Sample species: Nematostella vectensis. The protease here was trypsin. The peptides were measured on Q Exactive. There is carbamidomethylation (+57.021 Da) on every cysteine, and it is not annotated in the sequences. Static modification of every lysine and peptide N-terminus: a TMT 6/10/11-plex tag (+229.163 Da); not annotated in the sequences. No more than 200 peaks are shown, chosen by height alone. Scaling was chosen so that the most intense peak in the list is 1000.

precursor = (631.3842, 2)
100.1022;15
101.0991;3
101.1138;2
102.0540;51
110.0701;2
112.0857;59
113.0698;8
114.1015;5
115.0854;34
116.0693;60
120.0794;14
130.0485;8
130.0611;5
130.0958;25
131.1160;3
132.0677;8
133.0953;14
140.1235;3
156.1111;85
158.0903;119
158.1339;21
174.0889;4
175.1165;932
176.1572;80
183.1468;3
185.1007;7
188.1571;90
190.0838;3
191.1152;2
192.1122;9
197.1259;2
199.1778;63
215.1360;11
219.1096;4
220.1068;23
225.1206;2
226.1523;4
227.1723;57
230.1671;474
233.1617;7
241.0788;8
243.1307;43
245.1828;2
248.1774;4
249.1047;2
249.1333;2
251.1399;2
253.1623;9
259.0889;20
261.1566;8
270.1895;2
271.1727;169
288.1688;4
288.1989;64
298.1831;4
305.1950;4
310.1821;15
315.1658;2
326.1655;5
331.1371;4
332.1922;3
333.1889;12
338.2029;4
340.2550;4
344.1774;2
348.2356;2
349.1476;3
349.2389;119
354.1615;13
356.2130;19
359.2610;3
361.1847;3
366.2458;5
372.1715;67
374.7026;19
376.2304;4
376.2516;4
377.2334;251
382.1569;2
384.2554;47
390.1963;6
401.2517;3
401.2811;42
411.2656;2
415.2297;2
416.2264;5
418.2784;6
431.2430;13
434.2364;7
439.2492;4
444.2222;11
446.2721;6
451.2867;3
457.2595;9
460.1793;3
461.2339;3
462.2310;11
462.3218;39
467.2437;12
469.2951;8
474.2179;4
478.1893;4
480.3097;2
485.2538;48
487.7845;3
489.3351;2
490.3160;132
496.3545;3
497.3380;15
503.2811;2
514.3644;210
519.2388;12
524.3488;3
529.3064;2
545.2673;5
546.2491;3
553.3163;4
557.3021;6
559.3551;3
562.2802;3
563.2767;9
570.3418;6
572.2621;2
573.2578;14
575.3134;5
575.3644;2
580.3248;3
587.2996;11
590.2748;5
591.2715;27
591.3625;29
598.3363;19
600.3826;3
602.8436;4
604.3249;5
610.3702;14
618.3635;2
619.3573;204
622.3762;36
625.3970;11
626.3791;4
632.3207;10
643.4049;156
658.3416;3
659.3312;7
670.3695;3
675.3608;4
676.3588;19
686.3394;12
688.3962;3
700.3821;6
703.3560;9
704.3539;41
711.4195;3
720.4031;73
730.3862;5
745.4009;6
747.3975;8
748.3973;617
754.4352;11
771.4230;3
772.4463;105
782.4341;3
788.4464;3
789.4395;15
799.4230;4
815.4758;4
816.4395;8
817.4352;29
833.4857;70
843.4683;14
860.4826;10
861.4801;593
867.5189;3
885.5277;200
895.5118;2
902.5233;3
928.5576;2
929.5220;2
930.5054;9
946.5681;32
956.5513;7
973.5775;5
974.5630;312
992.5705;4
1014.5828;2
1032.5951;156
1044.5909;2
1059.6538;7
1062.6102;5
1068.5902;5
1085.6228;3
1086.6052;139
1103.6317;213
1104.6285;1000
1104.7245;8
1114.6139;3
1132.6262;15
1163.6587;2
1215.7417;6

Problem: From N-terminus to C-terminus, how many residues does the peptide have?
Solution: 8 residues in total.

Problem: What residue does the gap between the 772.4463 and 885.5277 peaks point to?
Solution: Subtraction gives 113.0814, which matches the residue mass of leucine or isoleucine (L/I) (113.0841).

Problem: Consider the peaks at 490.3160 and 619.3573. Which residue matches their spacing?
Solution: Difference 129.0413, in line with glutamate (E) (residue mass 129.0426).

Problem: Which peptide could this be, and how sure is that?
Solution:
1. FIEELLIR, probability 99%

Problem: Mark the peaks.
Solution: 102.0540 [imm. E] | 112.0857 [imm. R-NH3] | 120.0794 [imm. F] | 158.0903 [y1-NH3+] | 175.1165 [y1+] | 199.1778 [internal LL-CO] | 215.1360 [internal IE-CO] | 225.1206 [internal IE-H2O] | 227.1723 [internal LL] | 230.1671 [tag ion] | 241.0788 [internal EE-H2O] | 243.1307 [internal IE] | 259.0889 [internal EE] | 270.1895 [y2-H2O+] | 271.1727 [y2-NH3+] | 288.1989 [y2+] | 338.2029 [internal ELL-H2O] | 340.2550 [internal LLI] | 349.2389 [a1+] | 354.1615 [internal IEE-H2O] | 356.2130 [internal ELL] | 372.1715 [internal IEE] | 377.2334 [b1+] | 384.2554 [y3-NH3+] | 401.2811 [y3+] | 462.3218 [a2+] | 469.2951 [internal ELLI] | 485.2538 [internal IEEL] | 490.3160 [b2+] | 496.3545 [y4-H2O+] | 497.3380 [y4-NH3+] | 514.3644 [y4+] | 591.3625 [a3+] | 619.3573 [b3+] | 622.3762 [precursor-H2O++] | 625.3970 [y5-H2O+] | 626.3791 [y5-NH3+] | 643.4049 [y5+] | 720.4031 [a4+] | 730.3862 [b4-H2O+] | 748.3973 [b4+] | 754.4352 [y6-H2O+] | 772.4463 [y6+] | 833.4857 [a5+] | 843.4683 [b5-H2O+] | 861.4801 [b5+] | 867.5189 [y7-H2O+] | 885.5277 [y7+] | 946.5681 [a6+] | 956.5513 [b6-H2O+] | 974.5630 [b6+]

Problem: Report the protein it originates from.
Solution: Obscurin (obscurin, I2G9D9), residues 42 to 49.

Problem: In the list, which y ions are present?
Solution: y1, y2, y3, y4, y5, y6 and y7.

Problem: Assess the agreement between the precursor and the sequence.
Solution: Calculated m/z: 631.3895; error: -8.4 ppm.

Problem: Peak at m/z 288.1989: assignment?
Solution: Identity of m/z 288.1989: y2+ - the last 2 residues (IR), charge 1+.